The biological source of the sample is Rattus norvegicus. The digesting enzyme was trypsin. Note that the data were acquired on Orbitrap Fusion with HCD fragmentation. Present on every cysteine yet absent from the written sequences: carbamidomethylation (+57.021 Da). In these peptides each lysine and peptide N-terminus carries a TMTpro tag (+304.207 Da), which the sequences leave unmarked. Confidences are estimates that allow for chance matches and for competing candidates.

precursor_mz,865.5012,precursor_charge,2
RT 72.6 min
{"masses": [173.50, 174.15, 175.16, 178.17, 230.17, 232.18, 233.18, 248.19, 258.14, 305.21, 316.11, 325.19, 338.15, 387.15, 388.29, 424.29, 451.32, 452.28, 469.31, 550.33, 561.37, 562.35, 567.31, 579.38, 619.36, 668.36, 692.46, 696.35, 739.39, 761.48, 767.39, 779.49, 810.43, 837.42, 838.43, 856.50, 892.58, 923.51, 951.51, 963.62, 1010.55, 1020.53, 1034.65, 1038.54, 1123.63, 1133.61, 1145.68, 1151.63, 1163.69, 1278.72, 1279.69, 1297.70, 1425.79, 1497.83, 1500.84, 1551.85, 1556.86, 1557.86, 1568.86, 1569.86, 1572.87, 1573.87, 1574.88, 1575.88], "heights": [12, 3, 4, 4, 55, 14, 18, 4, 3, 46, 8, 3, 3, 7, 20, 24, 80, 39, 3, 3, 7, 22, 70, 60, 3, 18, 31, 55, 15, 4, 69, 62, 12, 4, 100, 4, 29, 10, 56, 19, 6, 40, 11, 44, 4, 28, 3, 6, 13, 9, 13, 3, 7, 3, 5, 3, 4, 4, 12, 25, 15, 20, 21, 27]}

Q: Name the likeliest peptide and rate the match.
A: {"FDEAALSIQK": "99%"}

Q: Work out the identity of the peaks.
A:
mz,ion
305.21,tag ion
316.11,int. DEA
387.15,int. DEAA
424.29,a1
451.32,y1
452.28,b1
561.37,y2-H2O
562.35,y2-NH3
567.31,b2
579.38,y2
668.36,a3
692.46,y3
696.35,b3
739.39,a4
761.48,y4-H2O
767.39,b4
779.49,y4
810.43,a5
838.43,b5
856.50,precursor-H2O²⁺
892.58,y5
923.51,a6
951.51,b6
963.62,y6
1010.55,a7
1020.53,b7-H2O
1034.65,y7
1038.54,b7
1123.63,a8
1133.61,b8-H2O
1145.68,y8-H2O
1151.63,b8
1163.69,y8
1278.72,y9
1279.69,b9

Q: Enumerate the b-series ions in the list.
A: b1, b2, b3, b4, b5, b6, b7, b8 and b9.